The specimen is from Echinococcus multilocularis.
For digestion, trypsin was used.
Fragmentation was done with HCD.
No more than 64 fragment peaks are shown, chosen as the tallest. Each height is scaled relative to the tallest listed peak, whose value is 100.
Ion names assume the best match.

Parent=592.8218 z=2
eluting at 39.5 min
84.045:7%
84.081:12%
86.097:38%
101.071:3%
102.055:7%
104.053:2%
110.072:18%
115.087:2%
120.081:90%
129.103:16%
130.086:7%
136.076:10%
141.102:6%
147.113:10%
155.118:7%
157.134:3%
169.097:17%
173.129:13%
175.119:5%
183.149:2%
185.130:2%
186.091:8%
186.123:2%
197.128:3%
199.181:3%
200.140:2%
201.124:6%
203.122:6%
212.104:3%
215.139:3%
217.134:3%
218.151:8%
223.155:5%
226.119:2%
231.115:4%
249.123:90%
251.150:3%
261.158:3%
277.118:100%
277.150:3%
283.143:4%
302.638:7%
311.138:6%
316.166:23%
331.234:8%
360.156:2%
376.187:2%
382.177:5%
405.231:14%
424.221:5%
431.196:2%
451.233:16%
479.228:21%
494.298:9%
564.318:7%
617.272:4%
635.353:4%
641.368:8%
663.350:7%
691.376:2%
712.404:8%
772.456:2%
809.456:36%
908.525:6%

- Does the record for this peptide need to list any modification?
  No, there is none to report.

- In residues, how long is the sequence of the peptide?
  10 residues long.

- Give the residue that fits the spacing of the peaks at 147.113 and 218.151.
  Here the gap is 71.038, a match for alanine (A) with its residue mass of 71.037.

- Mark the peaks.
  y1 +K at 147.113, y2 +A at 218.151, y3 +L at 331.234, y4 +Y at 494.298, y5 +F at 641.368, y6 +A at 712.404, y7 +P at 809.456, y7++ at 405.231, y8 +V at 908.525, b2 +FE at 277.118, b3 +V at 376.187, y1-H2O at 129.103, y1-NH3 at 130.086, y2-H2O at 200.140, y2-NH3 at 201.124, a2 at 249.123, internal PA-CO at 141.102, internal LA-CO at 157.134, internal PA at 169.097, internal LA at 185.130, internal VP at 197.128, internal FY-CO at 283.143, internal FY at 311.138, internal PAF at 316.166, internal AFY at 382.177, internal FYL at 424.221, internal PAFY at 479.228, internal PAFYLA at 663.350, Imm-E-H2O at 84.045, Imm-K-NH3 at 84.081, Imm-L/I at 86.097, Imm-E at 102.055, Imm-F at 120.081, Imm-Y at 136.076

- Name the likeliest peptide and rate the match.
  1. FEVPAFYLAK, 99%

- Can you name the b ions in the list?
  b2 and b3.